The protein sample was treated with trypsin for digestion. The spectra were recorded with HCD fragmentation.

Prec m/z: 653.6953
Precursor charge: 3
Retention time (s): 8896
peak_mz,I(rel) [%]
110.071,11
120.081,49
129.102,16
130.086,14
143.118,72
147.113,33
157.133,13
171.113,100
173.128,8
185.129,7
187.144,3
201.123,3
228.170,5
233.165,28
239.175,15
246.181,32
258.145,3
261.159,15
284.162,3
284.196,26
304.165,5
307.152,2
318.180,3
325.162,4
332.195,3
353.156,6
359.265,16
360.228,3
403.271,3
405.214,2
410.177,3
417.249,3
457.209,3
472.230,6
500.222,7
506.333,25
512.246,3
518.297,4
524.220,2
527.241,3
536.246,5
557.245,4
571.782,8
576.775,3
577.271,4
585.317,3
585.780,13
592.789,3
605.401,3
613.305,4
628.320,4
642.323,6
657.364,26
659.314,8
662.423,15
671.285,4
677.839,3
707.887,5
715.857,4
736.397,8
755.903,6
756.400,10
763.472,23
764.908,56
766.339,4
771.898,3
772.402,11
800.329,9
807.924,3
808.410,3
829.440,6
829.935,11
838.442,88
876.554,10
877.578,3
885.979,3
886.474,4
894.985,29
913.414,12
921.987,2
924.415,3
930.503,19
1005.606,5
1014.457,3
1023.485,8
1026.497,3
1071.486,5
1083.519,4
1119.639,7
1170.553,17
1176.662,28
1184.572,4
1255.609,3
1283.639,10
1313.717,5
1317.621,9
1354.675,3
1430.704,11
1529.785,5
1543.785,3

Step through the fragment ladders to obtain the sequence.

Neutral mass 1958.064 Da (precursor m/z 653.6953, 3+).

With water plus a proton (19.018) as the starting point, the y ladder from the C-terminus reads:
y1 147.113: +128.095 = K
y2 246.181: +99.068 = V
y3 359.265: +113.084 = L/I
y4 506.333: +147.068 = F
y5 605.401: +99.068 = V
y6 662.423: +57.022 = G
y7 763.472: +101.049 = T
y8 876.554: +113.082 = L/I
y9 1005.606: +129.052 = E
y10 1119.639: +114.033 = N
y11 1176.662: +57.023 = G
y12 1313.717: +137.055 = H
Remainder from the last y ion to MH+: 645.35 = a gap of unknown composition

b ions in order from the N-terminus, measured from a proton (1.007):
b2 171.113: +170.106 = a mass that would fit A + V, or G + L/I
b3 284.196: +113.083 = L/I
b 1083.519: +799.323 = a gap of unknown composition
b 1354.675: +271.156 = a gap of unknown composition

Between the cleavages of b 284.196 and y 1313.717, by the precursor mass: 362.17 = a gap of unknown composition

The steps fix [170.106 Da]L[362.17 Da]HGNELTGVFLVK, where a mass stands for residues that they leave open. L is written for L/I.

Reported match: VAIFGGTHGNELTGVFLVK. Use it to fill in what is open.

VA weighs 170.106, for the gap of 170.106.
FGGT weighs 362.159, for the gap of 362.17.
Calculated mass 1958.063 Da; observed 1958.064 Da.

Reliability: almost certain
Explained peaks:
imm(H)	110.071
imm(F)	120.081
y1-H2O	129.102
y1-NH3	130.086
a2	143.118
y1	147.113
int(AI-CO)	157.133
b2	171.113
int(AI)	185.129
y2-H2O	228.170
int(IF-CO)	233.165
y2	246.181
int(TGV)	258.145
int(IF)	261.159
b3	284.196
int(GVF)	304.165
int(IFG)	318.180
int(AIF)	332.195
int(GGTH)	353.156
y3	359.265
int(VFL)	360.228
int(TGVF)	405.214
int(THGN)	410.177
int(GVFL)	417.249
y4	506.333
y5	605.401
y12++	657.364
y6	662.423
b14++	677.839
y13++	707.887
y14++	736.397
y15-H2O++	755.903
y15-NH3++	756.400
y7	763.472
y15++	764.908
y16-H2O++	829.440
y16-NH3++	829.935
y16++	838.442
y8	876.554
y17-H2O++	885.979
y17-NH3++	886.474
y17++	894.985
y18-NH3++	921.987
y18++	930.503
y9	1005.606
b11	1083.519
y10	1119.639
y11	1176.662
y12	1313.717
b14	1354.675